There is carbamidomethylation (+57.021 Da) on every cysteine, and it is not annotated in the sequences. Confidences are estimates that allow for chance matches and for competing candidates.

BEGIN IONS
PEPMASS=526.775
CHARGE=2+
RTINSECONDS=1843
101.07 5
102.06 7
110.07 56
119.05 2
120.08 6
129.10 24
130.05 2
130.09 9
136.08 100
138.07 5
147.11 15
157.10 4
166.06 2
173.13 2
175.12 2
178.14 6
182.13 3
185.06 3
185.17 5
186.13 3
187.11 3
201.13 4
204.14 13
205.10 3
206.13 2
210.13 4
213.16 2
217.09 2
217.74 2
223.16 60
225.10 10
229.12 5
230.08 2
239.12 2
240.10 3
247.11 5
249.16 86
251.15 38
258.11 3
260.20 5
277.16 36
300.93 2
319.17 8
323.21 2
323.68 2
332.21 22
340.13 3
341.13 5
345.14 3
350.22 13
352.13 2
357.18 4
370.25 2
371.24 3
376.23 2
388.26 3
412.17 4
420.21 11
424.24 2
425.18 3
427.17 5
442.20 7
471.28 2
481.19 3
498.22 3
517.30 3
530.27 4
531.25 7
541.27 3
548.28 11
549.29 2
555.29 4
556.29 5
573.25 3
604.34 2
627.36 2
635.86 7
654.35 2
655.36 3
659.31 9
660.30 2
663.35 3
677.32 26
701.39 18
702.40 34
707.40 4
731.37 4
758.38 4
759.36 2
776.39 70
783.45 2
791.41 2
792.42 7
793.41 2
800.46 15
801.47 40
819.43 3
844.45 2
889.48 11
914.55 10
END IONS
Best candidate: YLVEQTDGK
Conf.: 0.99
Calculated monoisotopic mass: 1051.5186 Da
Explained intensity: 50%
Backbone bonds with an ion: 8 of 8
Observed mass: 1051.535 Da
Order not fixed by the main ion series: none
Peak annotations:
- 101.07: Imm-Q
- 102.06: Imm-E
- 129.10: y1-18
- 130.09: y1-17
- 136.08: Imm-Y
- 147.11: y1
- 185.17: int(LV-28)
- 186.13: y2-18
- 187.11: y2-17
- 201.13: int(VE-28)
- 204.14: y2
- 213.16: int(LV)
- 217.09: int(TD)
- 229.12: int(VE)
- 240.10: int(EQ-18)
- 249.16: a2
- 258.11: int(EQ)
- 277.16: b2
- 319.17: y3
- 345.14: int(QTD)
- 357.18: int(VEQ)
- 376.23: b3
- 420.21: y4
- 530.27: y5-18
- 531.25: y5-17
- 548.28: y5
- 659.31: y6-18
- 677.32: y6
- 758.38: y7-18
- 759.36: y7-17
- 776.39: y7
- 889.48: y8
Looks chimeric with: HIVPSEQLK/2 at m/z 525.81, with b2 251.15, y2 260.20, b3 350.22, y3 388.26, y4 517.30, y5 604.34, b6 663.35, y6 701.39, b7 791.41, y7 800.46

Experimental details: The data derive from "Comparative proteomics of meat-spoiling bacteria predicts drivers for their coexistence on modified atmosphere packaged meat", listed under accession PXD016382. The sample: material: bacterial cells; medium: meat simulation medium; time: exponential growth phase. Proteins were proteolysed with trypsin. Instrument and fragmentation method: Q Exactive HF-X, HCD.